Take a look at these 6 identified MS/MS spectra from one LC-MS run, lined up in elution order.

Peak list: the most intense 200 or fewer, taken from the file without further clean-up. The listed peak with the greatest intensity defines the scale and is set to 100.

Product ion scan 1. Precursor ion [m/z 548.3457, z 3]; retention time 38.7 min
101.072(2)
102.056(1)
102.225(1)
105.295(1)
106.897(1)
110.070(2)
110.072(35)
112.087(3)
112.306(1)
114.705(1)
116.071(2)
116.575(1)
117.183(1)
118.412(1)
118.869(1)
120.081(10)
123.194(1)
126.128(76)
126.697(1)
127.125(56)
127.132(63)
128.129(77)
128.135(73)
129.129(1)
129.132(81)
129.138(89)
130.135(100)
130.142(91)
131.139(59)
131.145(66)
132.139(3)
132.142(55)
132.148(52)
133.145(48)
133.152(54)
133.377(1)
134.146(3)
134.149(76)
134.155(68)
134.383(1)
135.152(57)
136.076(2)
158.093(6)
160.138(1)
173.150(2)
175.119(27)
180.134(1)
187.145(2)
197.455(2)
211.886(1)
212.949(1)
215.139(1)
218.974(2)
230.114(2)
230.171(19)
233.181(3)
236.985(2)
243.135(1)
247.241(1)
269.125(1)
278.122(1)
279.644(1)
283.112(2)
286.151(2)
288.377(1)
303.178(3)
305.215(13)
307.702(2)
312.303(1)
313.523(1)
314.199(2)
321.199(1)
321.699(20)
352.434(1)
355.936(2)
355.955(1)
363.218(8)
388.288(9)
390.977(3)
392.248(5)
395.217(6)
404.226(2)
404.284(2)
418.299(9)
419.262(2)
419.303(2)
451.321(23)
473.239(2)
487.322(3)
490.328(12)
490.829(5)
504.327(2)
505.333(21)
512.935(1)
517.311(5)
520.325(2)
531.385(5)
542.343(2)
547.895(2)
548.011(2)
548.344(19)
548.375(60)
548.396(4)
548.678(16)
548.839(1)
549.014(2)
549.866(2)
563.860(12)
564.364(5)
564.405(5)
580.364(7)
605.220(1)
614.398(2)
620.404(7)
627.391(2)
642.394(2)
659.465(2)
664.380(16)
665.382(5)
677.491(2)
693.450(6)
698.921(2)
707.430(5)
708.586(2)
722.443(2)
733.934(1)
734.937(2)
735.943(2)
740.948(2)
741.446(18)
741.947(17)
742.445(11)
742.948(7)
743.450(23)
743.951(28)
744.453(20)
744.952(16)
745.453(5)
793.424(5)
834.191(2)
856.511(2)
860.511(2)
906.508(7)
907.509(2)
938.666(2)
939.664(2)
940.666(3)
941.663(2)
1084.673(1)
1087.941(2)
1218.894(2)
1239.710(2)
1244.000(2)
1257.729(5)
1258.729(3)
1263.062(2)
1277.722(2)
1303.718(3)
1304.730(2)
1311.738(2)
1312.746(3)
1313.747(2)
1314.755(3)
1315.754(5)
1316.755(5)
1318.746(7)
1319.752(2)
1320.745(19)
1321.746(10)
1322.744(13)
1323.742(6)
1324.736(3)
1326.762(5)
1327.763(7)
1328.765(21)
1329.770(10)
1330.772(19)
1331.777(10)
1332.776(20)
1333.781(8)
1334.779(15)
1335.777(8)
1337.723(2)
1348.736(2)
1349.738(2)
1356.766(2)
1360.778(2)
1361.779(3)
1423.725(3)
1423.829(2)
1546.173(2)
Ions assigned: {"175.119": "y1 +R", "303.178": "y2 +Q", "404.226": "y3 +T", "517.311": "y4 +I", "664.380": "y5 +F", "793.424": "y6 +E", "906.508": "y7 +L", "490.328": "b3²⁺ +[TMTpro]-K[TMTpro]LE", "563.860": "b4²⁺ +F", "620.404": "b5²⁺ +I", "158.093": "y1-NH3", "286.151": "y2-NH3", "542.343": "precursor-H2O³⁺", "548.344": "precursor³⁺", "101.072": "immonium Q", "102.056": "immonium E", "112.087": "immonium R-NH3", "120.081": "immonium F", "305.215": "whole tag", "126.128": "reporter", "127.125": "reporter", "127.132": "reporter", "128.129": "reporter", "128.135": "reporter", "129.129": "reporter", "129.132": "reporter", "129.138": "reporter", "130.135": "reporter", "130.142": "reporter", "131.139": "reporter", "131.145": "reporter", "132.139": "reporter", "132.142": "reporter", "132.148": "reporter", "133.145": "reporter", "133.152": "reporter", "134.146": "reporter", "134.149": "reporter", "134.155": "reporter", "135.152": "reporter", "490.829": "b3²⁺ iso1", "548.678": "precursor³⁺ iso1", "549.014": "precursor³⁺ iso2", "564.364": "b4²⁺ iso1", "665.382": "y5 iso1", "907.509": "y7 iso1"}
Candidate sequences:
- [TMTpro]-K[TMTpro]LEFITQR - 99%
Mods: a TMTpro tag on the N-terminus and a TMTpro tag on K1
Calculated monoisotopic mass: 1642.0063 Da
Share of listed intensity explained: 65%
Bond coverage: 7 of 7

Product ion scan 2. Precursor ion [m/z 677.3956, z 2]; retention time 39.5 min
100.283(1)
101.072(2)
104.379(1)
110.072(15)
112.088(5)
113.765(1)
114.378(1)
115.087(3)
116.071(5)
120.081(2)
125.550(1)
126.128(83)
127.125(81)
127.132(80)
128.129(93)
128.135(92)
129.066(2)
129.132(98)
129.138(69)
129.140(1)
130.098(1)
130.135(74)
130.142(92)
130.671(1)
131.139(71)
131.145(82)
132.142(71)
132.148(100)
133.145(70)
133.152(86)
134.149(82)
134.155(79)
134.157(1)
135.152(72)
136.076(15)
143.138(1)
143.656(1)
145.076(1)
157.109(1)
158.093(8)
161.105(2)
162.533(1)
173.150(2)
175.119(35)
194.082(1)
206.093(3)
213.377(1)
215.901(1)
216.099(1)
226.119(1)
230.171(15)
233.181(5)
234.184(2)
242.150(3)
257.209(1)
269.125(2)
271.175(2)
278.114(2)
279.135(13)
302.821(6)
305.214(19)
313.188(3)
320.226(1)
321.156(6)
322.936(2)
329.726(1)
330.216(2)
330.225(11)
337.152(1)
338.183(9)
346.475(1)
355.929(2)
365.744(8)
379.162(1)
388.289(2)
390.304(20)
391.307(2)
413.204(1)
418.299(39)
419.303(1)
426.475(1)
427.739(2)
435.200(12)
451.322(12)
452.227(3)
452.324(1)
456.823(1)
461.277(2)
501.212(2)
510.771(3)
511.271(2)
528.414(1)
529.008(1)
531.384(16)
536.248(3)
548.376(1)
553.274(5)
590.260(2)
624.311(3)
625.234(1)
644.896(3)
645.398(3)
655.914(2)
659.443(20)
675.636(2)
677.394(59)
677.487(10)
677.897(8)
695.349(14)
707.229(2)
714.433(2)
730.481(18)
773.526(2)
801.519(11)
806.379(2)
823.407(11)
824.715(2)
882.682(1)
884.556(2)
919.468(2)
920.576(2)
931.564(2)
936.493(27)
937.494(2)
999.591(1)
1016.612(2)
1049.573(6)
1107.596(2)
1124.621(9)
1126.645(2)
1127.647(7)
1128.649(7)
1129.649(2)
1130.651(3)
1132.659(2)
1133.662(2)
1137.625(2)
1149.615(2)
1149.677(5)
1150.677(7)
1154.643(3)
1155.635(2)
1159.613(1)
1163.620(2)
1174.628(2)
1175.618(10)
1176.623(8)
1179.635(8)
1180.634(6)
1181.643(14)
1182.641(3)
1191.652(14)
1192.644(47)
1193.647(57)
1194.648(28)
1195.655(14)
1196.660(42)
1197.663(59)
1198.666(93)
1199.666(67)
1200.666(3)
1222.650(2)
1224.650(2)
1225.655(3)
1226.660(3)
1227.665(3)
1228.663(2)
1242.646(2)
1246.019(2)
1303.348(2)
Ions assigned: {"175.119": "y1 +R", "338.183": "y2 +Y", "452.227": "y3 +N", "553.274": "y4 +T", "624.311": "y5 +A", "695.349": "y6 +A", "823.407": "y7 +Q", "936.493": "y8 +L", "418.299": "b1 +[TMTpro]-L", "531.384": "b2 +L", "659.443": "b3 +Q", "730.481": "b4 +A", "801.519": "b5 +A", "1016.612": "b7 +TN", "157.109": "y1-H2O", "158.093": "y1-NH3", "321.156": "y2-NH3", "435.200": "y3-NH3", "536.248": "y4-NH3", "806.379": "y7-NH3", "919.468": "y8-NH3", "884.556": "b6-H2O", "999.591": "b7-NH3", "390.304": "a1", "773.526": "a5", "677.394": "precursor²⁺", "313.188": "int LQA", "379.162": "int TNY", "101.072": "immonium Q", "112.088": "immonium R-NH3", "136.076": "immonium Y", "305.214": "whole tag", "126.128": "reporter", "127.125": "reporter", "127.132": "reporter", "128.129": "reporter", "128.135": "reporter", "129.132": "reporter", "129.138": "reporter", "129.140": "reporter", "130.135": "reporter", "130.142": "reporter", "131.139": "reporter", "131.145": "reporter", "132.142": "reporter", "132.148": "reporter", "133.145": "reporter", "133.152": "reporter", "134.149": "reporter", "134.155": "reporter", "134.157": "reporter", "135.152": "reporter", "391.307": "a1 iso1", "419.303": "b1 iso1", "677.897": "precursor²⁺ iso1", "937.494": "y8 iso1"}
Candidate sequences:
- [TMTpro]-LLQAATNYR - 99%
Mods: a TMTpro tag on the N-terminus
Calculated monoisotopic mass: 1352.7737 Da
Share of listed intensity explained: 71%
Bond coverage: 8 of 8

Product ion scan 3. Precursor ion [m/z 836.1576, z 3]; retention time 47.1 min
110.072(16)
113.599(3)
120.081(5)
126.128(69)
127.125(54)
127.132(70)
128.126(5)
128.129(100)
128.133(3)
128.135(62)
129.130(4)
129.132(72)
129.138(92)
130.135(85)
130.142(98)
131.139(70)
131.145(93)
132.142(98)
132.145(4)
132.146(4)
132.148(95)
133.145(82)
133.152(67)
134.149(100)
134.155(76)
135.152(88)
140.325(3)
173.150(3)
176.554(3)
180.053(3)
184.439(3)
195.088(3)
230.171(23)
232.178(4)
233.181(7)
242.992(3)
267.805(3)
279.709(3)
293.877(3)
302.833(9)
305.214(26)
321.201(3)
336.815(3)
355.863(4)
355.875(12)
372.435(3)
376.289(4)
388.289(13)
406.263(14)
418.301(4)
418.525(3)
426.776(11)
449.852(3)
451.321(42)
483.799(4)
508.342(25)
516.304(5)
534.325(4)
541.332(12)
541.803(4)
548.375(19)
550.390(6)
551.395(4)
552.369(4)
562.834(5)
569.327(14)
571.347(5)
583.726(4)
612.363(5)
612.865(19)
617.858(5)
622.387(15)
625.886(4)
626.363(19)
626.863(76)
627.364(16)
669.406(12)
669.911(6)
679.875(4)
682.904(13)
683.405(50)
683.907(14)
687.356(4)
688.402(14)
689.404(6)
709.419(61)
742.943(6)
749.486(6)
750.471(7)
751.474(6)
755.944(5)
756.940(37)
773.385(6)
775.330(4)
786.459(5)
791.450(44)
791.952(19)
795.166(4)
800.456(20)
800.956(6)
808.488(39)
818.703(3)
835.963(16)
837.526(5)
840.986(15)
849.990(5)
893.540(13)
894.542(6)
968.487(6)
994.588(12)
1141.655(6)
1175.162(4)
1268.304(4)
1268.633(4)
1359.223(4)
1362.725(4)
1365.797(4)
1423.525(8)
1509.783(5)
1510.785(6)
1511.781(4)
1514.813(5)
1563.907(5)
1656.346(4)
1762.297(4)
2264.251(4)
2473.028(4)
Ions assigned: {"451.321": "y1 +K[TMTpro]", "508.342": "y2 +G", "622.387": "y3 +N", "709.419": "y4 +S", "808.488": "y5 +V", "994.588": "y7 +SV", "1141.655": "y8 +F", "426.776": "b2²⁺ +[TMTpro]-K[TMTpro]D", "483.799": "b3²⁺ +N", "534.325": "b4²⁺ +T", "562.834": "b5²⁺ +G", "626.863": "b6²⁺ +Q", "1365.797": "b7 +I", "683.405": "b7²⁺", "756.940": "b8²⁺ +F", "800.456": "b9²⁺ +S", "849.990": "b10²⁺ +V", "682.904": "y10-H2O²⁺", "617.858": "b6-H2O²⁺", "840.986": "b10-H2O²⁺", "120.081": "immonium F", "305.214": "whole tag", "126.128": "reporter", "127.125": "reporter", "127.132": "reporter", "128.126": "reporter", "128.129": "reporter", "128.133": "reporter", "128.135": "reporter", "129.130": "reporter", "129.132": "reporter", "129.138": "reporter", "130.135": "reporter", "130.142": "reporter", "131.139": "reporter", "131.145": "reporter", "132.142": "reporter", "132.145": "reporter", "132.146": "reporter", "132.148": "reporter", "133.145": "reporter", "133.152": "reporter", "134.149": "reporter", "134.155": "reporter", "135.152": "reporter", "627.364": "b6²⁺ iso1", "683.907": "b7²⁺ iso1", "800.956": "b9²⁺ iso1"}
Candidate sequences:
- [TMTpro]-K[TMTpro]DNTGQIFSVVSNGK[TMTpro] - 99%
Mods: a TMTpro tag on the N-terminus, a TMTpro tag on K1 and a TMTpro tag on K15
Calculated monoisotopic mass: 2505.4373 Da
Share of listed intensity explained: 78%
Bond coverage: 13 of 14

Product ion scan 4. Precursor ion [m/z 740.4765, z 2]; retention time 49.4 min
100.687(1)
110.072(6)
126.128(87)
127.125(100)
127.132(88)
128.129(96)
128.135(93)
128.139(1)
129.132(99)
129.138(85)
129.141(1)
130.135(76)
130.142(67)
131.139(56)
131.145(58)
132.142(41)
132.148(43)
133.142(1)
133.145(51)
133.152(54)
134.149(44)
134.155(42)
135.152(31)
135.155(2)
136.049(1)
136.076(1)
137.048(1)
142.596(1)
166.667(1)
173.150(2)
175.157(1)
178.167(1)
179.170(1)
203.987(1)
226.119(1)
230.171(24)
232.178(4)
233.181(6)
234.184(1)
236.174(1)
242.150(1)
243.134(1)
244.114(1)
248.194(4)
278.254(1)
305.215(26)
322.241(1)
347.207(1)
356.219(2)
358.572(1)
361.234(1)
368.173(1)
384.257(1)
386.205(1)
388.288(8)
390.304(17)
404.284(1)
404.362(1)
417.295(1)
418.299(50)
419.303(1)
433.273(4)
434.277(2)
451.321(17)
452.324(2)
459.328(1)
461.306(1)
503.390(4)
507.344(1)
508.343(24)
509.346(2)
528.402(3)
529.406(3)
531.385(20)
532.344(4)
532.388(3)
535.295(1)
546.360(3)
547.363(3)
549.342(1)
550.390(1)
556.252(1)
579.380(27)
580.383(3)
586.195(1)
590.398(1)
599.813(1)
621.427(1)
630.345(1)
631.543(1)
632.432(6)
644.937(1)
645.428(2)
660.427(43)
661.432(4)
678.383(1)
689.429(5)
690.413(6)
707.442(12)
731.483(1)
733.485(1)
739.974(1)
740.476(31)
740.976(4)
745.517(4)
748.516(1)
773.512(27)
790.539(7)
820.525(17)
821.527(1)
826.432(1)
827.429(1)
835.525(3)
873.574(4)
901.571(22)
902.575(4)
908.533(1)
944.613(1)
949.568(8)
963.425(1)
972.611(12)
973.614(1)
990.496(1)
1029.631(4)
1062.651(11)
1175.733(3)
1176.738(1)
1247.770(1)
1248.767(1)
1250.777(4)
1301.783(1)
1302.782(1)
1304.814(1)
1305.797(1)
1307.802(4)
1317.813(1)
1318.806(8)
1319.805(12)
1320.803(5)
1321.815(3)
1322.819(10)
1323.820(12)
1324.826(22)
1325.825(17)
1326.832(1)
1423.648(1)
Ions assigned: {"451.321": "y1 +K[TMTpro]", "508.343": "y2 +G", "579.380": "y3 +A", "707.442": "y4 +Q", "820.525": "y5 +L", "949.568": "y6 +E", "1062.651": "y7 +L", "418.299": "b1 +[TMTpro]-L", "531.385": "b2 +L", "660.427": "b3 +E", "773.512": "b4 +L", "901.571": "b5 +Q", "972.611": "b6 +A", "1029.631": "b7 +G", "689.429": "y4-H2O", "690.413": "y4-NH3", "390.304": "a1", "503.390": "a2", "632.432": "a3", "745.517": "a4", "873.574": "a5", "944.613": "a6", "740.476": "precursor²⁺", "242.150": "int LQ", "243.134": "int LE", "356.219": "int LEL", "305.215": "whole tag", "126.128": "reporter", "127.125": "reporter", "127.132": "reporter", "128.129": "reporter", "128.135": "reporter", "128.139": "reporter", "129.132": "reporter", "129.138": "reporter", "129.141": "reporter", "130.135": "reporter", "130.142": "reporter", "131.139": "reporter", "131.145": "reporter", "132.142": "reporter", "132.148": "reporter", "133.142": "reporter", "133.145": "reporter", "133.152": "reporter", "134.149": "reporter", "134.155": "reporter", "135.152": "reporter", "135.155": "reporter", "419.303": "b1 iso1", "452.324": "y1 iso1", "509.346": "y2 iso1", "532.388": "b2 iso1", "580.383": "y3 iso1", "661.432": "b3 iso1", "740.976": "precursor²⁺ iso1", "821.527": "y5 iso1", "902.575": "b5 iso1", "973.614": "b6 iso1"}
Candidate sequences:
- [TMTpro]-LLELQAGK[TMTpro] - 99%
Mods: a TMTpro tag on the N-terminus and a TMTpro tag on K8
Calculated monoisotopic mass: 1478.9318 Da
Share of listed intensity explained: 87%
Bond coverage: 7 of 7

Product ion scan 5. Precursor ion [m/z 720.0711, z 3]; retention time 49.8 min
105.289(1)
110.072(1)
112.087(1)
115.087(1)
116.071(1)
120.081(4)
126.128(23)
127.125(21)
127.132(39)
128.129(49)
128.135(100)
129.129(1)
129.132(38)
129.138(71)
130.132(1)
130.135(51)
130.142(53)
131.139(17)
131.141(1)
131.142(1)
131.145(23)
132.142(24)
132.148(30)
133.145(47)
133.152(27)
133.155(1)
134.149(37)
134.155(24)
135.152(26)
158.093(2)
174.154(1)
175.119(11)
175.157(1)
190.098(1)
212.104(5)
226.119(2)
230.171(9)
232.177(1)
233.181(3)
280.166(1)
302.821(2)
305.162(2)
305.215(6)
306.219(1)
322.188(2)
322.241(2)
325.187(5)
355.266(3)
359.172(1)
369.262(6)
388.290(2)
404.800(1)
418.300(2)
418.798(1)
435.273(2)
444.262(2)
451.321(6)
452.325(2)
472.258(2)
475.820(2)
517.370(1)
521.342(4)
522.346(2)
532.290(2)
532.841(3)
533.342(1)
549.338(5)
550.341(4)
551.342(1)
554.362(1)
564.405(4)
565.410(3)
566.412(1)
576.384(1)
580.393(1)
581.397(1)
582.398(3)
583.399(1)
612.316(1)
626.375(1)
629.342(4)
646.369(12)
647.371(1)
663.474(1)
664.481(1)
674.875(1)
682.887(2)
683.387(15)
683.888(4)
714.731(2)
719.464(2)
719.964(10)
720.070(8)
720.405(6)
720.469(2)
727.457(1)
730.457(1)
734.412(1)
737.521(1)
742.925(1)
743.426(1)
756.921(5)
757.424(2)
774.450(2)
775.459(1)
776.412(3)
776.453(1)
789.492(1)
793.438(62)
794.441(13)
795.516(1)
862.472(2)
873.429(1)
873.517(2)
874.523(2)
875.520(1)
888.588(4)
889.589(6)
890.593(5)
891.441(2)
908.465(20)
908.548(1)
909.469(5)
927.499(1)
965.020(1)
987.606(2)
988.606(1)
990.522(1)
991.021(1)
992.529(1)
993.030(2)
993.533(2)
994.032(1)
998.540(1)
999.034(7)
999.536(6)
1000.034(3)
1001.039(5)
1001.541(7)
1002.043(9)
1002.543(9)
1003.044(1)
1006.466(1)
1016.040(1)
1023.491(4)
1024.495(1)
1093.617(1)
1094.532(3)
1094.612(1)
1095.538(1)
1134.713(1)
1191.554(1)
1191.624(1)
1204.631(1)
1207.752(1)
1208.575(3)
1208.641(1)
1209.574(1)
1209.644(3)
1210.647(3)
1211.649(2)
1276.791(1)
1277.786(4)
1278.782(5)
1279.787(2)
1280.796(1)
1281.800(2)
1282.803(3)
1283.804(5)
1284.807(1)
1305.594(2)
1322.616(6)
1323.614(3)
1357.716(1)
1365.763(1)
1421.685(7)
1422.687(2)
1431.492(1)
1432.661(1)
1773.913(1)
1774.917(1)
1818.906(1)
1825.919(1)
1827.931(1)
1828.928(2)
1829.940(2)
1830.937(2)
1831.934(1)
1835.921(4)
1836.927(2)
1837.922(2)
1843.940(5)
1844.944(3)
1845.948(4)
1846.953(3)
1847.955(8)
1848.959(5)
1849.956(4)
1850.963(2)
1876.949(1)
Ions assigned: {"175.119": "y1 +R", "322.188": "y2 +F", "435.273": "y3 +L", "646.369": "y5 +PN", "793.438": "y6 +F", "908.465": "y7 +D", "1023.491": "y8 +D", "1094.532": "y9 +A", "1208.575": "y10 +N", "1322.616": "y11 +N", "1421.685": "y12 +V", "737.521": "b1 +[TMTpro]-K[TMTpro]", "369.262": "b1²⁺", "475.820": "b3²⁺ +VN", "532.841": "b4²⁺ +N", "1365.763": "b7 +ADD", "683.387": "b7²⁺", "756.921": "b8²⁺ +F", "862.472": "b10²⁺ +PN", "158.093": "y1-NH3", "305.162": "y2-NH3", "532.290": "y4-NH3", "629.342": "y5-NH3", "776.412": "y6-NH3", "891.441": "y7-NH3", "1006.466": "y8-NH3", "1191.554": "y10-NH3", "1305.594": "y11-NH3", "674.875": "b7-NH3²⁺", "720.070": "precursor³⁺", "212.104": "int PN", "325.187": "int PNL", "359.172": "int FPN", "472.258": "int FPNL", "112.087": "immonium R-NH3", "120.081": "immonium F", "305.215": "whole tag", "126.128": "reporter", "127.125": "reporter", "127.132": "reporter", "128.129": "reporter", "128.135": "reporter", "129.129": "reporter", "129.132": "reporter", "129.138": "reporter", "130.132": "reporter", "130.135": "reporter", "130.142": "reporter", "131.139": "reporter", "131.141": "reporter", "131.142": "reporter", "131.145": "reporter", "132.142": "reporter", "132.148": "reporter", "133.145": "reporter", "133.152": "reporter", "133.155": "reporter", "134.149": "reporter", "134.155": "reporter", "135.152": "reporter", "306.219": "whole tag iso1", "533.342": "b4²⁺ iso1", "647.371": "y5 iso1", "683.888": "b7²⁺ iso1", "720.405": "precursor³⁺ iso1", "757.424": "b8²⁺ iso1", "794.441": "y6 iso1", "909.469": "y7 iso1", "1024.495": "y8 iso1", "1095.538": "y9 iso1", "1209.574": "y10 iso1", "1323.614": "y11 iso1", "1422.687": "y12 iso1"}
Candidate sequences:
- [TMTpro]-K[TMTpro]VNNADDFPNLFR - 99%
Mods: a TMTpro tag on the N-terminus and a TMTpro tag on K1
Calculated monoisotopic mass: 2157.1828 Da
Share of listed intensity explained: 78%
Bond coverage: 11 of 12

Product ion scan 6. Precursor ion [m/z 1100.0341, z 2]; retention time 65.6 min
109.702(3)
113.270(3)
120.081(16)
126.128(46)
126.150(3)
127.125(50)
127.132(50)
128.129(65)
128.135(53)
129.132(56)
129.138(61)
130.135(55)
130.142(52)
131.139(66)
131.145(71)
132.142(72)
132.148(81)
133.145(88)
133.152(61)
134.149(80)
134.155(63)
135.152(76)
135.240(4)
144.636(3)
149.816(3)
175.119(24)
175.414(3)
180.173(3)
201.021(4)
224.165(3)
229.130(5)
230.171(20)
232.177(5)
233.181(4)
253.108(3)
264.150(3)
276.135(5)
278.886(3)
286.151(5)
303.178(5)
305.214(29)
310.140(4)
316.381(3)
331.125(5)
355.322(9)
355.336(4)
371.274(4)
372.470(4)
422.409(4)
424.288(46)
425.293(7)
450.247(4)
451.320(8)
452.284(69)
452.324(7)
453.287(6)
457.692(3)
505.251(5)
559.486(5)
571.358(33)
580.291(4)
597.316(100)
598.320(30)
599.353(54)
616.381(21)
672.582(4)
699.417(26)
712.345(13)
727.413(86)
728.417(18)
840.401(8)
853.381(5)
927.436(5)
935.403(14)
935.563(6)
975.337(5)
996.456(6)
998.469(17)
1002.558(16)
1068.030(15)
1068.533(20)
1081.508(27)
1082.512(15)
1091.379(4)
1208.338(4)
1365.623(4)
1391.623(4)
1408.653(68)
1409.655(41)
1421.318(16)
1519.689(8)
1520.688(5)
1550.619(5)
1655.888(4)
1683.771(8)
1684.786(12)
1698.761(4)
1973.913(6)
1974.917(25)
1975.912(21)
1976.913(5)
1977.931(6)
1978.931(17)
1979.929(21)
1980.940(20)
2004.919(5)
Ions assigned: {"175.119": "y1 +R", "303.178": "y2 +Q", "450.247": "y3 +F", "597.316": "y4 +F", "712.345": "y5 +D", "840.401": "y6 +Q", "927.436": "y7 +S", "998.469": "y8 +A", "452.284": "b1 +[TMTpro]-F", "599.353": "b2 +F", "727.413": "b3 +Q", "286.151": "y2-NH3", "580.291": "y4-NH3", "1081.508": "y9-CH4SO", "1408.653": "y12-CH4SO", "1683.771": "y14-CH4SO", "424.288": "a1", "571.358": "a2", "699.417": "a3", "1068.030": "precursor-CH4SO²⁺", "276.135": "int FQ", "331.125": "int SQD", "120.081": "immonium F", "305.214": "whole tag", "126.128": "reporter", "127.125": "reporter", "127.132": "reporter", "128.129": "reporter", "128.135": "reporter", "129.132": "reporter", "129.138": "reporter", "130.135": "reporter", "130.142": "reporter", "131.139": "reporter", "131.145": "reporter", "132.142": "reporter", "132.148": "reporter", "133.145": "reporter", "133.152": "reporter", "134.149": "reporter", "134.155": "reporter", "135.152": "reporter", "425.293": "a1 iso1", "453.287": "b1 iso1", "598.320": "y4 iso1", "728.417": "b3 iso1", "1068.533": "precursor-CH4SO²⁺ iso1", "1082.512": "y9-CH4SO iso1", "1409.655": "y12-CH4SO iso1", "1684.786": "y14-CH4SO iso1"}
Candidate sequences:
- [TMTpro]-FFQPTEM[Oxidation]ASQDFFQR - 99%
Mods: a TMTpro tag on the N-terminus and oxidation on M7
Calculated monoisotopic mass: 2198.0427 Da
Share of listed intensity explained: 83%
Bond coverage: 11 of 14

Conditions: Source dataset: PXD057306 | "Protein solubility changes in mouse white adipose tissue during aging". Organism of origin: Mus musculus. The study examines how protein solubility (the insoluble proteome) changes in mouse white adipose tissue with aging. Soluble and insoluble tissue fractions were labeled with 18-plex TMT, pooled into one mix, and analyzed as a series of basic pH reverse phase fractions. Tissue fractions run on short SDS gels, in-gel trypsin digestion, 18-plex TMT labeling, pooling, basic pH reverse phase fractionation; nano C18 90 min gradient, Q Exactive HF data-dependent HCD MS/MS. Sample conditions: run type: fraction series; material: white adipose tissue; fraction: basic pH reverse phase fraction 40. Protease for the digest: trypsin. Instrument: Q Exactive HF; fragmentation: HCD.